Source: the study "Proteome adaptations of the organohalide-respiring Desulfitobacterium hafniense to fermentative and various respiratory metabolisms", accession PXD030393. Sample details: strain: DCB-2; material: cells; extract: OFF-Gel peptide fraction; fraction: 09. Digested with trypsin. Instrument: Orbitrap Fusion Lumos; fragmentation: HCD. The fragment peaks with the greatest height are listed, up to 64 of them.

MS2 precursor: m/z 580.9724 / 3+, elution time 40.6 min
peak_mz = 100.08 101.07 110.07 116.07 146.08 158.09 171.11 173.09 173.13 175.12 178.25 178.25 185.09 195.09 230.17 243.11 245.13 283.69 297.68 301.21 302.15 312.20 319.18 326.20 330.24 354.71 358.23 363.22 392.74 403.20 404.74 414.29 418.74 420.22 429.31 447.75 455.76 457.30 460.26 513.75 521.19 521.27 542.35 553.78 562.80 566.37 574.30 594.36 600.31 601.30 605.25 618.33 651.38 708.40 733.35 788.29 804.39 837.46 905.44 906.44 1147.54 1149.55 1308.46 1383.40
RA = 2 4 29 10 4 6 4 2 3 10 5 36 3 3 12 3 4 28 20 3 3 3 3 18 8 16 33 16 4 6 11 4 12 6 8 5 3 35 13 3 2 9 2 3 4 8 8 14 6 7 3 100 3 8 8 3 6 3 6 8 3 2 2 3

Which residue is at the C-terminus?
R (arginine).

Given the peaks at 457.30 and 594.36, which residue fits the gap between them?
Subtraction gives 137.06, which matches the residue mass of histidine (H) (137.06).

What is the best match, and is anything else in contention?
{"(tmt)-QVHGGQTADPTTGSR": "almost certain"}

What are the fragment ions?
y1	175.12
y3	319.18
y4	420.22
y5	521.27
y6	618.33
y7	733.35
y8	804.39
y9	905.44
y12	1147.54
b1	358.23
b2	457.30
b3	594.36
b3++	297.68
b4	651.38
b4++	326.20
b5	708.40
b5++	354.71
b6++	418.74
y1-NH3	158.09
y2-NH3	245.13
y3-NH3	302.15
y4-NH3	403.20
y6-H2O	600.31
y6-NH3	601.30
b7-H2O++	460.26
b9-NH3++	553.78
a1	330.24
a2	429.31
a3	566.37
internal TA	173.09
internal HG	195.09
internal GGQ	243.11
imm Q	101.07
imm H	110.07
whole tag	230.17